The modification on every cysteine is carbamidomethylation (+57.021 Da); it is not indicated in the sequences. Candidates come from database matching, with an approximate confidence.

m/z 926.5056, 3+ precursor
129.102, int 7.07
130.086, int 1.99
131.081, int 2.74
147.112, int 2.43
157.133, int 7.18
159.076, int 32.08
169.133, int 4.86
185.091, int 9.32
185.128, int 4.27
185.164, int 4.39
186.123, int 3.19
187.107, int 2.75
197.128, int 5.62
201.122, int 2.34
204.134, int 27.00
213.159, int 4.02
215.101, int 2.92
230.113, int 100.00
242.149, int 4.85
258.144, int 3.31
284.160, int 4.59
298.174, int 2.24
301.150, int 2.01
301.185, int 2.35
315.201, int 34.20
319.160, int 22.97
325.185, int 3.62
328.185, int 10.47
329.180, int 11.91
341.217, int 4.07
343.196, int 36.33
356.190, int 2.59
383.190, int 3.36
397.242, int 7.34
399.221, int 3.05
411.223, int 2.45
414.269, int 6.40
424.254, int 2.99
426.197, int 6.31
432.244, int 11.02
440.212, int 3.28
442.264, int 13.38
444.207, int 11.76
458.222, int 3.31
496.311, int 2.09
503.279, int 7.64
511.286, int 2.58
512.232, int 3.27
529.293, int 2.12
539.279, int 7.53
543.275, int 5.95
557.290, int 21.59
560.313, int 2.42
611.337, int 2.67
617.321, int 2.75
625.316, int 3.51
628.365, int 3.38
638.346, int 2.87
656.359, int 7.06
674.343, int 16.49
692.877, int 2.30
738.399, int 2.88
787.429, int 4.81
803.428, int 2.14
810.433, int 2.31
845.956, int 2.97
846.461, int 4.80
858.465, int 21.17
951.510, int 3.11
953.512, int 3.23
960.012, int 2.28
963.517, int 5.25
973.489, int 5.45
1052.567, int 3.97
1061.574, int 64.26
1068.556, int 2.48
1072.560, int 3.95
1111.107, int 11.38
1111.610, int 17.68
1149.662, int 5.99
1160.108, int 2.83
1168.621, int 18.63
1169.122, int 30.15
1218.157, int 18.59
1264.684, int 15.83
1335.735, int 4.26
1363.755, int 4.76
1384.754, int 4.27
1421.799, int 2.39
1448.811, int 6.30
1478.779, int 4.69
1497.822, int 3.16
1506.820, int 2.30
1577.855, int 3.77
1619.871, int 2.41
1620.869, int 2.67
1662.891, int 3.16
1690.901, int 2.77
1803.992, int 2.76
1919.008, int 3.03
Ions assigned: 147.112 y1, 204.134 y2, 319.160 y3, 432.244 y4, 503.279 y5, 617.321 y6, 674.343 y7, 787.429 y8, 858.465 y9, 973.489 y10, 1072.560 y11, 1384.754 y14, 692.877 y14(2+), 1497.822 y15, 963.517 y19(2+), 1061.574 y21(2+), 1111.107 y22(2+), 1168.621 y23(2+), 1218.157 y24(2+), 159.076 b2, 230.113 b3, 343.196 b4, 442.264 b5, 557.290 b6, 656.359 b7, 129.102 y1-H2O, 130.086 y1-NH3, 186.123 y2-H2O, 187.107 y2-NH3, 301.150 y3-H2O, 1160.108 y23-NH3(2+), 325.185 b4-H2O, 424.254 b5-H2O, 539.279 b6-H2O, 638.346 b7-H2O, 951.510 b19-H2O(2+), 131.081 a2, 315.201 a4, 414.269 a5, 529.293 a6, 628.365 a7, 157.133 int. AI-CO, 169.133 int. VP-CO, 185.128 int. AI, 185.164 int. IV-CO, 197.128 int. VP, 213.159 int. IV, 215.101 int. VD, 242.149 int. GAI, 328.185 int. IVD, 341.217 int. GAIV, 356.190 int. ALGN, 383.190 int. PVGE, 399.221 int. AIVD, 411.223 int. VDVP, 512.232 int. PVGEE, 625.316 int. PVGEEL, 1111.610 y22(2+) M+1, 1169.122 y23(2+) M+1
Assignment: TGAIVDVPVGEELLGRVVDALGNAIDGK, probability 99%
PTMs: none | Calculated monoisotopic mass: 2776.4971 Da | Precursor mass error: -0.8 ppm | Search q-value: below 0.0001 | Protein's organism: Homo sapiens | Precursor neutral mass: 2776.495 Da | Stretches of unproven order: T1-G2, P8-V9, G10-L13, G15-V17

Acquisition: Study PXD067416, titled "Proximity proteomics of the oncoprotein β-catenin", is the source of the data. Taxon: Homo sapiens. Sample details: strain: HEK293T; material: cells, streptavidin pull-down of biotinylated proteins; treatment: biotin; dose: 500 µM biotin; time: 3 h biotin labelling; medium: DMEM with 10% fetal bovine serum. Enzymatic digestion was performed using trypsin. Fragmentation: HCD; instrument: LTQ Orbitrap Velos.